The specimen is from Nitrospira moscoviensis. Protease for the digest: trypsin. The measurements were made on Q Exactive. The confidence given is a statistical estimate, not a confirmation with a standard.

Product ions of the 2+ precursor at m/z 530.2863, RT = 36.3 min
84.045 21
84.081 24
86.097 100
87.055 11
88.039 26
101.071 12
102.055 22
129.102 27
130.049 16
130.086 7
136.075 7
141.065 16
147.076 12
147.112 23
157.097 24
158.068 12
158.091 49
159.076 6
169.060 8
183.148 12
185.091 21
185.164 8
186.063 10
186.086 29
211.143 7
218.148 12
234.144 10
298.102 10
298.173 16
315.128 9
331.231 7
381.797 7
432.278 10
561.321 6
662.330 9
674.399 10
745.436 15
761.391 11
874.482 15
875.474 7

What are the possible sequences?
NAEALETLAK
Confidence: near certain

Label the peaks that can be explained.
* 147.11 = y1
* 218.15 = y2
* 331.23 = y3
* 432.28 = y4
* 561.32 = y5
* 674.40 = y6
* 745.44 = y7
* 874.48 = y8
* 186.09 = b2
* 315.13 = b3
* 129.10 = y1-H2O
* 130.09 = y1-NH3
* 169.06 = b2-NH3
* 298.10 = b3-NH3
* 87.06 = a1
* 158.09 = a2
* 84.05 = immonium E-H2O
* 84.08 = immonium K-NH3
* 86.10 = immonium L/I
* 102.06 = immonium E

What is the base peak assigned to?
The ion immonium L/I gives the peak at m/z 86.097; it corresponds to the immonium ion of leucine or isoleucine.